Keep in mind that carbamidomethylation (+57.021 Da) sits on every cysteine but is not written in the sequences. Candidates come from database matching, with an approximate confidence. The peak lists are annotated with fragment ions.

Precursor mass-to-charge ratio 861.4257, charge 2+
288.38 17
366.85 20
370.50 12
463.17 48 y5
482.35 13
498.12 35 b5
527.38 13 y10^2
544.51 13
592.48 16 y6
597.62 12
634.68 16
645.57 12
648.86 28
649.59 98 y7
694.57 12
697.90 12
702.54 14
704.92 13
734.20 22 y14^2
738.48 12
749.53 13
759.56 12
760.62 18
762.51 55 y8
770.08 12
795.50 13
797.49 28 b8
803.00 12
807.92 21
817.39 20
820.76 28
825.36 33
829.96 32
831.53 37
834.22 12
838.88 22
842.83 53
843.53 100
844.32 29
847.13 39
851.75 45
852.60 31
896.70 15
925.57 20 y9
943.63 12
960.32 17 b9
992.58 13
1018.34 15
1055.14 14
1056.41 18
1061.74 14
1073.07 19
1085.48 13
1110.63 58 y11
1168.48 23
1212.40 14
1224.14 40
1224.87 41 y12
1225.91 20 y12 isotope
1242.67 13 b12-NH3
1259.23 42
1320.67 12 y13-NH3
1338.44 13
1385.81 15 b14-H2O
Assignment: ALAELNGQYLGEGSSGR
Conf.: very strong
Could also be: nothing close
Mods: none
Molecular formula: C72H116N22O27
Monoisotopic mass: 1720.8380 Da
Precursor error: -0.7 ppm
Bonds covered: 9 of 16
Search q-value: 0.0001
Precursor neutral mass: 1720.837 Da
Residues whose order the peaks leave open: A1-A3, E4-L5, G13-R17

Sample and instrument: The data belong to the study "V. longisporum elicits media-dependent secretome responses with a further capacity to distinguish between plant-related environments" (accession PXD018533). The material is from Verticillium longisporum. Supernatant proteins precipitated with TCA/acetone, separated by 12% SDS-PAGE, lanes cut into ten slices, in-gel trypsin digestion; C18 PepMap nano-LC with LTQ Velos Pro MS/MS; Proteome Discoverer Sequest/Mascot search, spectral counting. The digesting enzyme was trypsin. Fragmentation by CID; spectra measured on LTQ Orbitrap Velos. Fragment m/z values are accurate only to about 0.5.